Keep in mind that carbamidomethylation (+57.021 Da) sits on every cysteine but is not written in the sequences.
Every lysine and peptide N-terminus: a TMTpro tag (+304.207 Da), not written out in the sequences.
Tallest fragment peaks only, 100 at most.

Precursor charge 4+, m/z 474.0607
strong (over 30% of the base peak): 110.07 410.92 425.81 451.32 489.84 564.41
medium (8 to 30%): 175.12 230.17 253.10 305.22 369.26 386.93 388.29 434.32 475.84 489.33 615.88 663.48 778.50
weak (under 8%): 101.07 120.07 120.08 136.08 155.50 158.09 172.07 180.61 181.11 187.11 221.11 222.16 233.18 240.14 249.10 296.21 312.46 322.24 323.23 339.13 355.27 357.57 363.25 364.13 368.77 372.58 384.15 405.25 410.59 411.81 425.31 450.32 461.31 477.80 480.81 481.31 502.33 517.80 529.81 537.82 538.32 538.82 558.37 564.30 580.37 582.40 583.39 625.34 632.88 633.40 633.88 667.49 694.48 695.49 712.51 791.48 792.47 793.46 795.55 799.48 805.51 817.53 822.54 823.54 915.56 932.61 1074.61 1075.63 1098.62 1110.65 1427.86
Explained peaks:
m/z 110.07: Imm-H
m/z 489.84: b3++
m/z 451.32: y1
m/z 564.41: y2
m/z 425.81: b2++
m/z 410.92: b5+++
m/z 369.26: b1++
m/z 305.22: whole tag
m/z 253.10: internal-HD
m/z 615.88: b5++
m/z 778.50: y4
m/z 663.48: y3
m/z 372.58: b4+++
m/z 101.07: Imm-Q
m/z 558.37: b4++
m/z 915.56: y5
Putative peptide: KLQHDVLK (prob. 99%)
Modifications: only the fixed ones
Formula: C68[13C]21H152N16[15N]6O21
Calculated monoisotopic mass: 1892.2029 Da
Precursor error: +5.7 ppm
Share of listed intensity explained: 59%
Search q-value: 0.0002
Protein's organism: Mus musculus
Precursor neutral mass: 1892.214 Da
Order taken from the database: none

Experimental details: Sample from Mus musculus. Experimental condition: material: medial prefrontal cortex. Protease: trypsin. The peptides were measured on Orbitrap Fusion Lumos.